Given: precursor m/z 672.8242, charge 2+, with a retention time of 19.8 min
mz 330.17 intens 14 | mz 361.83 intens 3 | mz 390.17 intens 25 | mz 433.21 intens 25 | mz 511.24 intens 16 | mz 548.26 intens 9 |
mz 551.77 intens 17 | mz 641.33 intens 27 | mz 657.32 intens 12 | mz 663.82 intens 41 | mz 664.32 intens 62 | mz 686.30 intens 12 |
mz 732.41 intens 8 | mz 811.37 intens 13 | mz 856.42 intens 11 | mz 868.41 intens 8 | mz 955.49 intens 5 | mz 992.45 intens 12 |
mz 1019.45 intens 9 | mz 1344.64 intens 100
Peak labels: 686.30 = y_5, 856.42 = y_7 +GI, 955.49 = y_8 +V, 551.77 = y_9^2+ +M(+15.99), 390.17 = b_3 +EIM(+15.99), 511.24 = b_9-17^2+, 663.82 = prec-18^2+, 664.32 = prec-17^2+
Candidates, best first:
1. EIM(+15.99)VGIHNQC(+57.02)K | fairly high, 90%
PTMs: oxidation on M3 and carbamidomethylation on C10
Molecular formula: C55H93N17O18S2
Monoisotopic mass: 1343.6326 Da
Precursor mass error: +0.9 ppm
Intensity explained: 44%
From protein: Glutamate dehydrogenase (SAMN05444388_109106, A0A1M5S3S6)
Position in protein: 403-413
Species: Flavobacterium johnsoniae
Residues whose order the peaks leave open: E1-I2, G5-I6, H7-K11

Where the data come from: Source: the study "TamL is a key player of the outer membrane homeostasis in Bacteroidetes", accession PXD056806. Organism(s): Flavobacterium johnsoniae. The protein sample was treated with trypsin for digestion. Instrument for these spectra: timsTOF Pro.